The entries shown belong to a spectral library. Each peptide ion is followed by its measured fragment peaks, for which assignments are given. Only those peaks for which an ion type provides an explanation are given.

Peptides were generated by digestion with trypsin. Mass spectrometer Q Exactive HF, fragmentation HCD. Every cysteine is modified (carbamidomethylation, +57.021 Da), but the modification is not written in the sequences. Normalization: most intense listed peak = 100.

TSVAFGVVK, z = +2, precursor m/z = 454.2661
- mz:120.081 int:9 <F immonium>
- mz:129.102 int:18 <y1-H2O+>
- mz:130.086 int:4 <y1-NH3+>
- mz:143.117 int:4 <internal-VA-CO>
- mz:147.113 int:19 <y1+>
- mz:159.113 int:25 <internal-SV-CO>
- mz:161.092 int:66 <a2+>
- mz:171.076 int:14 <b2-H2O+>
- mz:171.113 int:7 <internal-VA>
- mz:187.107 int:5 <internal-SV>
- mz:189.087 int:58 <b2+>
- mz:199.145 int:2 <internal-VV>
- mz:219.112 int:2 <internal-AF>
- mz:228.171 int:2 <y2-H2O+>
- mz:246.181 int:31 <y2+>
- mz:258.144 int:3 <internal-SVA>
- mz:270.144 int:32 <b3-H2O+>
- mz:276.134 int:9 <internal-AFG>
- mz:288.154 int:8 <b3+>
- mz:304.164 int:10 <internal-FGV>
- mz:345.247 int:3 <y3+>
- mz:360.227 int:3 <y7++>
- mz:375.200 int:24 <internal-VAFG>
- mz:402.271 int:23 <y4+>
- mz:549.338 int:45 <y5+>
- mz:620.376 int:100 <y6+>
- mz:719.445 int:71 <y7+>
- mz:806.476 int:26 <y8+>
How sure: 99%